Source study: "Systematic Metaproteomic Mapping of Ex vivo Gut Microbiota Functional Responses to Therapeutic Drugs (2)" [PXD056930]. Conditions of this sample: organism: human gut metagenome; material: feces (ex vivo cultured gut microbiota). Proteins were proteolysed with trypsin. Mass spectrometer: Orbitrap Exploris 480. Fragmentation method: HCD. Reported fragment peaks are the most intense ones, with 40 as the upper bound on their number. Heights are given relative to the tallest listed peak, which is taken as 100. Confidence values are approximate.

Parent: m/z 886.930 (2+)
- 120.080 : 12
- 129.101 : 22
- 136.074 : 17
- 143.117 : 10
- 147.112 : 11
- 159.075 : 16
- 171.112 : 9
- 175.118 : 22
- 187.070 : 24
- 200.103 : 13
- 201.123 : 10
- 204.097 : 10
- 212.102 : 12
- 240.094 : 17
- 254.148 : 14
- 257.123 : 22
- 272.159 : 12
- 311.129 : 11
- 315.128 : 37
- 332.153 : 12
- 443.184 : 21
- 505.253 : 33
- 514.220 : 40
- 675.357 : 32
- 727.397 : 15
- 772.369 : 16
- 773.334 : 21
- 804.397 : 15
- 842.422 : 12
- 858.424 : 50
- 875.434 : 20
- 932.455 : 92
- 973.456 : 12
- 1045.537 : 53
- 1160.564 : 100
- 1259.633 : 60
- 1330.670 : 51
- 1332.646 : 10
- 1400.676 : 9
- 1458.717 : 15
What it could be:
  DAQQAVDLGAEGIGLC[Carbamidomethyl]R - 99%
Molecular formula: C72H121N23O27S
Calculated mass: 1771.8523 Da
Intensity explained: 69%
Bonds covered: 12 of 16
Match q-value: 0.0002
Neutral mass: 1771.845 Da
Residues the ladder does not order: D1-A2, G12-I13, G14-C16
Labelled peaks: 175.118 is y1; 505.253 is y4; 675.357 is y6; 804.397 is y7; 875.434 is y8; 932.455 is y9; 1045.537 is y10; 1160.564 is y11; 1259.633 is y12; 1330.670 is y13; 1458.717 is y14; 187.070 is b2; 315.128 is b3; 443.184 is b4; 514.220 is b5; 159.075 is a2; 143.117 is int(AV-CO); 171.112 is int(AV); 200.103 is int(AQ); 257.123 is int(QQ)